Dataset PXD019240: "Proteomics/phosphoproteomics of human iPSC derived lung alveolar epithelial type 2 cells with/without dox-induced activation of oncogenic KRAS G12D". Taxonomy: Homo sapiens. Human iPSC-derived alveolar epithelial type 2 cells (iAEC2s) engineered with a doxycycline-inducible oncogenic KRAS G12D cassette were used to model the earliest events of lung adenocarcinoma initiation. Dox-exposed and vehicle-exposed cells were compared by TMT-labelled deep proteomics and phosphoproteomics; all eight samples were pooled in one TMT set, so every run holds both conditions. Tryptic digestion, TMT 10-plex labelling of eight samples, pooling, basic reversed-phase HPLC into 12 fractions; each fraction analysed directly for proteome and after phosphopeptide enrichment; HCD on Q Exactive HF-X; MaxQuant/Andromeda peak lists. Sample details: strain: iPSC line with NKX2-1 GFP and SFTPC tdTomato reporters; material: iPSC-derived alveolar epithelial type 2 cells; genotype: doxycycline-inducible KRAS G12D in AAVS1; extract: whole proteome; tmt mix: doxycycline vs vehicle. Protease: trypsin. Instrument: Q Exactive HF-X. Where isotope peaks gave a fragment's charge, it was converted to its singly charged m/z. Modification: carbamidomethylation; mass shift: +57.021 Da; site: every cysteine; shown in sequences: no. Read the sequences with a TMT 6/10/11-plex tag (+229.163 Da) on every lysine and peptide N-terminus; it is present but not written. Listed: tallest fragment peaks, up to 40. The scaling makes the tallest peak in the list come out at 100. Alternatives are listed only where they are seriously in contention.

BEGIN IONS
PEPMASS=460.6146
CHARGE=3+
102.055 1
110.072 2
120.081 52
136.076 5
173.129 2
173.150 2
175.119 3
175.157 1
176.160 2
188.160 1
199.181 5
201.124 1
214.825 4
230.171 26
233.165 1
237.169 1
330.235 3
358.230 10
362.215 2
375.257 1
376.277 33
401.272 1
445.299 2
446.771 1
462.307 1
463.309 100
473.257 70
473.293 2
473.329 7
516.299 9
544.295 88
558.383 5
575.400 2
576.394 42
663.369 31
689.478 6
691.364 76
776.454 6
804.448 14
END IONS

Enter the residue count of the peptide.
Length: 8 residues.

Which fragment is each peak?
376.277: y1
463.309: y2
576.394: y3
689.478: y4
358.230: b1
473.257: b2
544.295: b3
691.364: b4
804.448: b5
445.299: y2-H2O
558.383: y3-H2O
330.235: a1
516.299: a3
663.369: a4
776.454: a5
173.129: internal LS-CO
201.124: internal LS
120.081: immonium F
230.171: whole tag

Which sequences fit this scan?
* QDAFLLSK, probability 99%

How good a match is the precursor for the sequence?
The theoretical value, m/z 460.6148, yields a relative error of -0.5 ppm.

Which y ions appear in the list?
y1, y2, y3 and y4.